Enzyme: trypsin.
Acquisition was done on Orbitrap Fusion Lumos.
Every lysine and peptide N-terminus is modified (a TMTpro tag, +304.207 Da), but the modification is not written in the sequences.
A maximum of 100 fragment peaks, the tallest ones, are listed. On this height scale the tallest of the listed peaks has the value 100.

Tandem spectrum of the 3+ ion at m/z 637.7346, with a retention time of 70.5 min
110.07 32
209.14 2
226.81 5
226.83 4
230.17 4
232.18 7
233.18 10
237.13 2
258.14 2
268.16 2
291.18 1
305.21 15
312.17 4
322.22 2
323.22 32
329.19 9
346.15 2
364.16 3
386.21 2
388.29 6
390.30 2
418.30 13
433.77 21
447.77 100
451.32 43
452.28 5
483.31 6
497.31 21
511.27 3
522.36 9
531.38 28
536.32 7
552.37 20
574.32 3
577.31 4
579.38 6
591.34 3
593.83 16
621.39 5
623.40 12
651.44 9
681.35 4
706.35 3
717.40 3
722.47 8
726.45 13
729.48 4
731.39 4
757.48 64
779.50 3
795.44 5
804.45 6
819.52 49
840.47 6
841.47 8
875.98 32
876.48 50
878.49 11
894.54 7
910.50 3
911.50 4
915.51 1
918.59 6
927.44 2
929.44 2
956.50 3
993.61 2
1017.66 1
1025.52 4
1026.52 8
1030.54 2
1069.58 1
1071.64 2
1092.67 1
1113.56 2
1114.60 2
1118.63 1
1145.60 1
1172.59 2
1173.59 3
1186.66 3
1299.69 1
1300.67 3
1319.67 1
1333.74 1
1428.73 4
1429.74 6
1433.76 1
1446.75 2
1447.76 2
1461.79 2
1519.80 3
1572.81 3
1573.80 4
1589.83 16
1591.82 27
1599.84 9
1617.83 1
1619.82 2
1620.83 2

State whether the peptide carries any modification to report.
Negative.

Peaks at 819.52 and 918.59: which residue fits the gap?
The observed gap, 99.07, agrees with the residue mass of valine (V), 99.07.

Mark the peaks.
y(1)+ +K (451.32), y(2)+ +T (552.37), y(3)+ +V (651.44), y(4)+ +A (722.47), y(5)+ +P (819.52), y(6)+ +V (918.59), y(7)+ +V (1017.66), b(1)+ +I (418.30), b(2)+ +L (531.38), b(4)+ +PE (757.48), b(5)+ +H (894.54), b(5)++ (447.77), b(6)+ +V (993.61), b(6)++ (497.31), b(7)+ +V (1092.67), a(1)+ (390.30), a(4)+ (729.48), int. HV-CO (209.14), int. HV (237.13), int. VPA (268.16), int. PEH-H2O (346.15), int. PEH (364.16), imm. H (110.07), intact tag (305.21)

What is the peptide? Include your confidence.
#1 ILPEHVVPAVTK - 99%

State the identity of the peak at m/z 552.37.
m/z 552.37 is identified as y(2)+, representing the last 2 residues (TK), charge 1+.

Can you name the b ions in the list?
b1, b2, b4, b5, b6 and b7.

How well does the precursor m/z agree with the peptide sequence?
Referenced to the computed m/z of 637.7356, the error is -1.6 ppm.

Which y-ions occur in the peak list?
y1, y2, y3, y4, y5, y6 and y7.